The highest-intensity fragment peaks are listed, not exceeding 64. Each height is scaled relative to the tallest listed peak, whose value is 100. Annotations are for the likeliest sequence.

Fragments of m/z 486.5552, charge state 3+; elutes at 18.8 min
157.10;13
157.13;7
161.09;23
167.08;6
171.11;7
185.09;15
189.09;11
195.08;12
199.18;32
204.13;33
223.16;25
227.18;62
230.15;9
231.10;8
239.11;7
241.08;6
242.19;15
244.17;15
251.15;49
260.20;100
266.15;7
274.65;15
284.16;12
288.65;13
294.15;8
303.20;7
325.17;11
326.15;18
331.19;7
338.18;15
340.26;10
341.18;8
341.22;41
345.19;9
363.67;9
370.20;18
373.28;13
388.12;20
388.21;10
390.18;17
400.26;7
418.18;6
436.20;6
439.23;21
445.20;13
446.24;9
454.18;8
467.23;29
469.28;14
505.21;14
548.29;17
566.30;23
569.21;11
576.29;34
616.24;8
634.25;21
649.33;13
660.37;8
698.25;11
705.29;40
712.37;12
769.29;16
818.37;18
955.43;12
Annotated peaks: y2 +M(ox)K = 294.15; y3 +C(cam) = 454.18; y4 +D = 569.21; y5 +E = 698.25; y6 +A = 769.29; b2 +ST = 189.09; b3 +H = 326.15; b4 +L = 439.23; b5 +H = 576.29; b5++ = 288.65; b6++ +L = 345.19; y2-CH4SO = 230.15; y3-CH4SO = 390.18; y4-CH4SO = 505.21; y5-CH4SO = 634.25; y6-CH4SO = 705.29; y7-CH4SO = 818.37; y8-CH4SO = 955.43; a2 = 161.09; a5 = 548.29
Candidate: STHLHLAEDC(cam)M(ox)K - 0.99
Calculated monoisotopic mass: 1456.6439 Da
Precursor mass error: -0.1 ppm
Cleavages seen: 9 of 11
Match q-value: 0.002
From protein: Sec1-like protein (O62547)
Residues: 343-354
Peptide ends: one end was not made by the enzyme
Order not shown by the fragments: S1-T2, M11-K12

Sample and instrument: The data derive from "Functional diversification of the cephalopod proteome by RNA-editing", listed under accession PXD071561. Origin (species): Doryteuthis pealeii. Cleaved with trypsin. The peptide ions were fragmented by HCD; the mass spectrometer was Orbitrap Exploris 480.